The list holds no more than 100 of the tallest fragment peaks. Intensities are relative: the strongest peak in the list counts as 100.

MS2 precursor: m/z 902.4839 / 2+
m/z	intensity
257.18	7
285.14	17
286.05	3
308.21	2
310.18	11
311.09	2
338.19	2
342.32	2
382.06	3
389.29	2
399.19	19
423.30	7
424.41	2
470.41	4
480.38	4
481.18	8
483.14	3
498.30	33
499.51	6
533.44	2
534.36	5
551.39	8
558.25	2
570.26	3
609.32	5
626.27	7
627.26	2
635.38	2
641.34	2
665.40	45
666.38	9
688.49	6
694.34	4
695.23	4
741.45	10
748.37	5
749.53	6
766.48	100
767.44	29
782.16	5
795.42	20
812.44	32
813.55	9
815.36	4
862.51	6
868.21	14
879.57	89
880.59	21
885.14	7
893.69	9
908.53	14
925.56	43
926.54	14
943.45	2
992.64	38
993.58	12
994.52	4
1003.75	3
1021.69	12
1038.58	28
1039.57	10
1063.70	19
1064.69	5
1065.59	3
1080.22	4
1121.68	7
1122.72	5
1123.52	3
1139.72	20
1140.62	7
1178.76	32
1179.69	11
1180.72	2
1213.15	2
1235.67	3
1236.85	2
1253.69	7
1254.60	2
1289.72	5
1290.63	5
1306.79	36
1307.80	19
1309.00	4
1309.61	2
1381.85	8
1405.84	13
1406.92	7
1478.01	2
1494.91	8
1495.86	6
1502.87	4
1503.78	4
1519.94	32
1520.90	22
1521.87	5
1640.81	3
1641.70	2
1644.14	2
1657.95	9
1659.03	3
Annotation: {"y2": 310.18, "y3": 423.30, "y4": 551.39, "y5": 665.40, "y6": 766.48, "y7": 879.57, "y8": 992.64, "y9": 1063.70, "y10": 1178.76, "y11": 1306.79, "y12": 1405.84, "y13": 1519.94, "b2": 285.14, "b3": 399.19, "b4": 498.30, "b5": 626.27, "b6": 741.45, "b7": 812.44, "b8": 925.56, "b9": 1038.58, "b10": 1139.72, "b11": 1253.69, "b12": 1381.85, "b13": 1494.91, "b14": 1657.95, "y4-H2O": 533.44, "y4-NH3": 534.36, "y6-H2O": 748.37, "y6-NH3": 749.53, "y7-NH3": 862.51, "y11-NH3": 1289.72, "y13-NH3": 1502.87, "b4-H2O": 480.38, "b5-NH3": 609.32, "b7-NH3": 795.42, "b8-NH3": 908.53, "b9-NH3": 1021.69, "b10-H2O": 1121.68, "b11-H2O": 1235.67, "b14-NH3": 1640.81, "a2": 257.18, "a4": 470.41, "precursor-H2O²⁺": 893.69, "y3 M+1": 424.41, "b5 M+1": 627.26, "y5 M+1": 666.38, "y6 M+1": 767.44, "b7 M+1": 813.55, "y7 M+1": 880.59, "b8 M+1": 926.54, "y8 M+1": 993.58, "b9 M+1": 1039.57, "y9 M+1": 1064.69, "b10 M+1": 1140.62, "y10 M+1": 1179.69, "b11-H2O M+1": 1236.85, "b11 M+1": 1254.60, "y11-NH3 M+1": 1290.63, "y11 M+1": 1307.80, "y12 M+1": 1406.92, "b13 M+1": 1495.86, "y13-NH3 M+1": 1503.78, "y13 M+1": 1520.90, "b14-NH3 M+1": 1641.70, "b14 M+1": 1659.03}
Suggested sequence: [Carbamidomethyl]-NINVQDALLTNQLYK
How sure: low
Neutral mass: 1802.953 Da

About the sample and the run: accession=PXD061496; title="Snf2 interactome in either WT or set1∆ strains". The material is from Saccharomyces cerevisiae. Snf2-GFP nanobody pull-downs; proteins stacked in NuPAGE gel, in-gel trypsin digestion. Conditions of this sample: material: Snf2-GFP affinity purification; extract: GFP nanobody pull-down, in-gel trypsin digest. Enzymatic digestion was performed using trypsin. Instrument: Orbitrap Fusion. Fragments were measured at unit resolution, so match them within 0.5 m/z.